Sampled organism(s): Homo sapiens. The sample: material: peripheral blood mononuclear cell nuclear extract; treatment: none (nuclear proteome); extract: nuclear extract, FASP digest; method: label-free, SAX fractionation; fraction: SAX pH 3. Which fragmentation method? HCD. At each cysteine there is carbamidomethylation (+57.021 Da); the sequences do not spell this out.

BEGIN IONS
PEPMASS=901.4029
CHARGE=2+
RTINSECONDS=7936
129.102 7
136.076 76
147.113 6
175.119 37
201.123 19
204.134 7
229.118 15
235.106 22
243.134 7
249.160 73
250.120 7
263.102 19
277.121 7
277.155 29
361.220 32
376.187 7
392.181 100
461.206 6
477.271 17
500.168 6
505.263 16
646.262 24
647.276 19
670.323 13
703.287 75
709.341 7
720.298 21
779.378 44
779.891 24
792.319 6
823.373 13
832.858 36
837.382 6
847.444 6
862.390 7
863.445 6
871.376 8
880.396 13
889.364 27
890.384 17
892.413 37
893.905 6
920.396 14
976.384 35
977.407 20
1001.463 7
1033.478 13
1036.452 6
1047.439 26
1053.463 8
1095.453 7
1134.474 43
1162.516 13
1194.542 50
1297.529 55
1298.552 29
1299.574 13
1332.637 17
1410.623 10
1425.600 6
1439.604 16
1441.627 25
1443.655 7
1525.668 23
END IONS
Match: YIDIYSASWGPDDDGK [very strong]
PTMs: none
Matched intensity: 50%
Cleavages seen: 11 of 15
Matched peaks:
- b3, 392.181
- immonium Y, 136.076
- y7, 703.287
- a2, 249.160
- y12, 1297.529
- y11, 1134.474
- y9, 976.384
- b2, 277.155
- y8, 889.364
- y10, 1047.439
- y6, 646.262
- y14, 1525.668
- ID-CO internal, 201.123
- a4, 477.271
- b4, 505.263
- ID internal, 229.118
- y13, 1410.623
- y2, 204.134
- y1-H2O, 129.102
- y1, 147.113